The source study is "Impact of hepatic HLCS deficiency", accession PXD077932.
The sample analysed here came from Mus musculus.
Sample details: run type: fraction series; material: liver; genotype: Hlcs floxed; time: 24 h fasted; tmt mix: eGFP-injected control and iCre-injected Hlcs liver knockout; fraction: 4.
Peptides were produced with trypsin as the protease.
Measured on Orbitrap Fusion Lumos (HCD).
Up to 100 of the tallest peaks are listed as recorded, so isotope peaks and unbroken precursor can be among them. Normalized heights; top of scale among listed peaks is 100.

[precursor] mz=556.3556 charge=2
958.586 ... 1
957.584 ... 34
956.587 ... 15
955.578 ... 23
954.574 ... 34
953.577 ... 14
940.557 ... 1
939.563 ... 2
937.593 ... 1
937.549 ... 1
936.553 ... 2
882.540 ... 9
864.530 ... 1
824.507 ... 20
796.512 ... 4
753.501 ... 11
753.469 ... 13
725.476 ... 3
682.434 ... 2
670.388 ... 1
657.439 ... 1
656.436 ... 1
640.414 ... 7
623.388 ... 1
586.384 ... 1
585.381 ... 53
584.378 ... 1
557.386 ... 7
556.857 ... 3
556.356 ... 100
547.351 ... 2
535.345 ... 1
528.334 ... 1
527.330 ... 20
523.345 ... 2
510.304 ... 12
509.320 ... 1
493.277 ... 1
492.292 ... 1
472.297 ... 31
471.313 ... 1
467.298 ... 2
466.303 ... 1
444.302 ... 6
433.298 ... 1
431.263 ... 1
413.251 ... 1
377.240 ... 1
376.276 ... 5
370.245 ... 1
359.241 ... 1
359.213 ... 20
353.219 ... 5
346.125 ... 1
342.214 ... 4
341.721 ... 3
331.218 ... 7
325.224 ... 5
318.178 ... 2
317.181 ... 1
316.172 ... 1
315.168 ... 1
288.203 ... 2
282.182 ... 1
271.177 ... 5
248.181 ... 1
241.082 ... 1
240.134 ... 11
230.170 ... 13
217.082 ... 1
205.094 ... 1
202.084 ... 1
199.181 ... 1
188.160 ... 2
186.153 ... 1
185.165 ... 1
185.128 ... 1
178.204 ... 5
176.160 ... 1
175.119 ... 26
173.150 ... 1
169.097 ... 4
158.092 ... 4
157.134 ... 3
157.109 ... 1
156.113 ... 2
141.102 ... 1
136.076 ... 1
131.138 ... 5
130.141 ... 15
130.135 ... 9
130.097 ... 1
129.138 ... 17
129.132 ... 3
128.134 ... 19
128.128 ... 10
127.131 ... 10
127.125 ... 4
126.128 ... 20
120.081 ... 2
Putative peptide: [TMT6plex]-ELIPAAIR
Reliability: 99%
PTMs: a TMT 6/10/11-plex tag on the N-terminus | Chemical formula: C48[13C]4H91N12[15N]O13 | Monoisotopic mass: 1110.6964 Da | Error: +0.2 ppm | Backbone bonds with an ion: 7 of 7 | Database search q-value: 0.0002 | Measured neutral mass: 1110.697 Da | Residues the ladder does not order: none
Peak annotations: tag reporter (126.128), tag reporter (127.125), tag reporter (127.131), tag reporter (128.128), tag reporter (128.134), tag reporter (129.132), tag reporter (129.138), tag reporter (130.135), tag reporter (130.141), tag reporter (131.138), int(PA-CO) (141.102), y1-H2O (157.109), int(AI-CO) (157.134), y1-NH3 (158.092), int(PA) (169.097), y1 (175.119), int(AI) (185.128), cleaved tag (230.170), int(PAA) (240.134), y2-NH3 (271.177), int(IPA) (282.182), y2 (288.203), a1 (331.218), y3-NH3 (342.214), int(IPAA) (353.219), b1 (359.213), y3 (359.241), y4-NH3 (413.251), a2 (444.302), b2 (472.297), y5-NH3 (510.304), y5 (527.330), y5 13C (528.334), prec-H2O++ (547.351), prec++ (556.356), prec++ 13C (556.857), b3 (585.381), b3 13C (586.384), y6-NH3 (623.388), y6 (640.414), b4 (682.434), a5 (725.476), b5 (753.469), y7 (753.501), a6 (796.512), b6 (824.507), b7 (937.593)